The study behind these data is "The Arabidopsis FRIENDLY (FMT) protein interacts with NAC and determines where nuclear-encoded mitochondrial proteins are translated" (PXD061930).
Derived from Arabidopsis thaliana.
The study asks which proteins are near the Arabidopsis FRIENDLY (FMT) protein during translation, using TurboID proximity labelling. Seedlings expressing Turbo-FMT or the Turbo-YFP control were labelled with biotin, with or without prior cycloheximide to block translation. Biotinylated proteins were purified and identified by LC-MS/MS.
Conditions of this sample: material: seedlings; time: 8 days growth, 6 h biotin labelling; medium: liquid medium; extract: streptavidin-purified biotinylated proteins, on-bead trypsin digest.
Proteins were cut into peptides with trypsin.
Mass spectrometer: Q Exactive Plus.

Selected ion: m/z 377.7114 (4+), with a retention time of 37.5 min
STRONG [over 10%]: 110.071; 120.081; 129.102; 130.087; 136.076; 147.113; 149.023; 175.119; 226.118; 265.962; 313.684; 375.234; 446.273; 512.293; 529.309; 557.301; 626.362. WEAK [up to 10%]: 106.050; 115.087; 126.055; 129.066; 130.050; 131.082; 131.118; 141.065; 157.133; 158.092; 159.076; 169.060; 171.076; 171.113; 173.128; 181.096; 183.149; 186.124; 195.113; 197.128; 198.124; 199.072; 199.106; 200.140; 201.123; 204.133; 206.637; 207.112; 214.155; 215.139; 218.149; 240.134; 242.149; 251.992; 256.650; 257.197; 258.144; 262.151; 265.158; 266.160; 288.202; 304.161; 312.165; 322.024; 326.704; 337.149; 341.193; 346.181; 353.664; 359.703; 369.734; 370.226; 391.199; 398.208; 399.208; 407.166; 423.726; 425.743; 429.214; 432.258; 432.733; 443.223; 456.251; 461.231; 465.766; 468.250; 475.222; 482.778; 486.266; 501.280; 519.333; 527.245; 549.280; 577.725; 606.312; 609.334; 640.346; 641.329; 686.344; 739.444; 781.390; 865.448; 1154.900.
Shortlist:
* QSAKEPQLPPKER	near certain, 99%
Mods: none | Precursor error: +0.7 ppm | Explained intensity: 25% | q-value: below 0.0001 | Stretches of unproven order: Q1-E5
Fragment assignments: 175.119 [y1+], 304.161 [y2+], 432.258 [y3+], 529.309 [y4+], 265.158 [y4++], 626.362 [y5+], 313.684 [y5++], 739.444 [y6+], 370.226 [y6++], 482.778 [y8++], 641.329 [b6+], 158.092 [y1-NH3+], 609.334 [y5-NH3+], 425.743 [y7-NH3++], 199.072 [b2-NH3+], 398.208 [b4-NH3+], 527.245 [b5-NH3+], 312.165 [b6-H2O++], 865.448 [b8-NH3+], 432.733 [b8-H2O++]